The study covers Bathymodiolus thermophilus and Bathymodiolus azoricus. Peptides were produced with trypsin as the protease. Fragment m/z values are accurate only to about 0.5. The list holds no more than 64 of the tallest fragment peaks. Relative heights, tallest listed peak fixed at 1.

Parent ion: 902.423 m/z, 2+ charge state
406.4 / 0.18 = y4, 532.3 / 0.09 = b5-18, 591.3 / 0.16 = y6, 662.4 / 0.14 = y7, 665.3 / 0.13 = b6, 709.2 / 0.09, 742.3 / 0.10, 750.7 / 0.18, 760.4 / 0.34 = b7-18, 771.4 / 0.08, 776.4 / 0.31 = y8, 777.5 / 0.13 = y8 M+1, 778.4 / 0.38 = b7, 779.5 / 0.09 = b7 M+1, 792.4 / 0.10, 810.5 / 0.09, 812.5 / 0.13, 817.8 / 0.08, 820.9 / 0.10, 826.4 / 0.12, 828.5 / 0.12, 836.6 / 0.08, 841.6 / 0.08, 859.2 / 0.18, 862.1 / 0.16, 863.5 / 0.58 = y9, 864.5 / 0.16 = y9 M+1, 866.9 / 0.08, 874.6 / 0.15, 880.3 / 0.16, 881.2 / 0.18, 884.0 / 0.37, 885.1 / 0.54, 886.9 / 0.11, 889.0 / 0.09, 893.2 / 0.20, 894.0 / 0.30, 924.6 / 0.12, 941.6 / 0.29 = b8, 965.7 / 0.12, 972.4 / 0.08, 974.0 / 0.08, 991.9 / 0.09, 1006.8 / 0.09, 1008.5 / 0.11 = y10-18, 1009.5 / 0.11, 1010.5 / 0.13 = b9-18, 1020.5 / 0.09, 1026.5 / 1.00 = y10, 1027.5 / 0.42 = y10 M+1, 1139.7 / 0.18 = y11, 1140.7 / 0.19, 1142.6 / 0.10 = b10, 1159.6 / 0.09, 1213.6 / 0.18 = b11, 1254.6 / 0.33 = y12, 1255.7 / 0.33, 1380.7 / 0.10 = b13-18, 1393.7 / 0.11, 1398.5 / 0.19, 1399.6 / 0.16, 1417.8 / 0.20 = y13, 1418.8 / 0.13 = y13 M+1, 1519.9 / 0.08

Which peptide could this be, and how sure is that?
DGITYDIYSNANASTAK (very strong)

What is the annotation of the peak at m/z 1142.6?
m/z 1142.6 corresponds to b10, i.e. the first 10 residues (DGITYDIYSN), charge 1+.

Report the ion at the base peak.
The peak at m/z 1026.5 is assigned to y10, which represents the last 10 residues (YSNANASTAK), charge 1+.

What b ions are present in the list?
b6, b7, b8, b10 and b11.

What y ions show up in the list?
y4, y6, y7, y8, y9, y10, y11, y12 and y13.